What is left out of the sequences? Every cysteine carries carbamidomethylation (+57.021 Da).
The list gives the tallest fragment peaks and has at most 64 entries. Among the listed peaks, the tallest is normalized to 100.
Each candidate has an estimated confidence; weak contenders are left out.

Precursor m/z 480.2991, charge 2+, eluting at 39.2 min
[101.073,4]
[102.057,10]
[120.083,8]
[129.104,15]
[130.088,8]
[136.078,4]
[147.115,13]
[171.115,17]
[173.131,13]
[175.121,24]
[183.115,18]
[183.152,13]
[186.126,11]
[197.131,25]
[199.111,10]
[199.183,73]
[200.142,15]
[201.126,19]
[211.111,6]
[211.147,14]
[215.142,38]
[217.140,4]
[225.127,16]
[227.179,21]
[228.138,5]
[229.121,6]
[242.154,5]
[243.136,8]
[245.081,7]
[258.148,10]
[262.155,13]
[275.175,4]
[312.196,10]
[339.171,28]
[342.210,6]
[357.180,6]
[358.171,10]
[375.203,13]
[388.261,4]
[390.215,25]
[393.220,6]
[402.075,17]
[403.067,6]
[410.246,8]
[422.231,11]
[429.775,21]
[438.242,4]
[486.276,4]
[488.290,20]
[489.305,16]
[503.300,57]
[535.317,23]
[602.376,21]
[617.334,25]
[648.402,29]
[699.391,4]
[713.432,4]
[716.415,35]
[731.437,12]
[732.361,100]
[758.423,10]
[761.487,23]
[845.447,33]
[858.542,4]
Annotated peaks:
- y1 +K, 147.115
- y4 +SST, 422.231
- y5 +I, 535.317
- y6 +I, 648.402
- y7 +L, 761.487
- y8 +P, 858.542
- y8(2+), 429.775
- b2 +TP, 199.111
- b3 +L, 312.196
- y1-H2O, 129.104
- y1-NH3, 130.088
- a2, 171.115
Sequences that fit:
- TPLIISSTK	0.99
Mods: none
Chemical formula: C43H78N10O14
Theoretical neutral mass: 958.5699 Da
Error: +14.3 ppm
Species: Brochothrix thermosphacta
Neutral mass: 958.584 Da
Residues whose order the peaks leave open: S6-T8

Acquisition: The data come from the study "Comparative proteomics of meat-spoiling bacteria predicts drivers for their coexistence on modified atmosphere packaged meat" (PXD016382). Sample details: material: bacterial cells; medium: meat simulation medium; time: exponential growth phase. Digestion of the proteins employed trypsin. Fragmentation: HCD; instrument: Q Exactive HF-X.